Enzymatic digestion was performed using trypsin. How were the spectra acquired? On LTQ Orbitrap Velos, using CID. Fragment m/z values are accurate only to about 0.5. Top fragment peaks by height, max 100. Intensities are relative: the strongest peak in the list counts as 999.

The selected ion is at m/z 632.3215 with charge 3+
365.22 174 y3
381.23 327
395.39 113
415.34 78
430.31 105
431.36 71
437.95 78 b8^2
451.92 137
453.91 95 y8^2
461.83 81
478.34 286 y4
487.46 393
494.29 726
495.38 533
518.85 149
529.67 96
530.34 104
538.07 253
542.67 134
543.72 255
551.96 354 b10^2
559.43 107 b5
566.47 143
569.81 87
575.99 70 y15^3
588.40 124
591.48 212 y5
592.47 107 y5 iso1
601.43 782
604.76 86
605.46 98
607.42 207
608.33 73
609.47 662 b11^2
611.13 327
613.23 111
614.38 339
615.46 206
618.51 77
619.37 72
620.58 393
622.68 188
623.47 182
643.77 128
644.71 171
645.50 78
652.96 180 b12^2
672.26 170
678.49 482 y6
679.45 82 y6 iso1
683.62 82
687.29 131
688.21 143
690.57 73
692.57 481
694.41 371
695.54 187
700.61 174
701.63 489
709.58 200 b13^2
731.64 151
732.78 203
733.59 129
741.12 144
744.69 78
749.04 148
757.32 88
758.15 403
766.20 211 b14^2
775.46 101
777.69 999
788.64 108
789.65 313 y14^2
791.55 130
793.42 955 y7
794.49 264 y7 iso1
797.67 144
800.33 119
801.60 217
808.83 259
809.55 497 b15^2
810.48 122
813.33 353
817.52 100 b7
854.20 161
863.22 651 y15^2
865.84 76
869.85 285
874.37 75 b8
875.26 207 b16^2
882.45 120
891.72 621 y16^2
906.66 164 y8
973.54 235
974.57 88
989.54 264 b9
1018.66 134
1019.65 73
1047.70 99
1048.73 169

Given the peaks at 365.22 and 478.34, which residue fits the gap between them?
The interval measures 113.12 and matches leucine or isoleucine (L/I), residue mass 113.08.

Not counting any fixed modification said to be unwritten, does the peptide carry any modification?
Yes, record oxidation on M3.

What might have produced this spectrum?
LGM(ox)LKEEGDLDSILSMK
Est. probability: 95%

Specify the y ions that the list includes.
y3, y4, y5, y6, y7, y8, y14, y15 and y16.

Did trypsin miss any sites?
Yes; the enzyme missed 1, after K5.

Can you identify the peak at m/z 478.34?
That's y4 at m/z 478.34, in other words the last 4 residues (LSMK), charge 1+.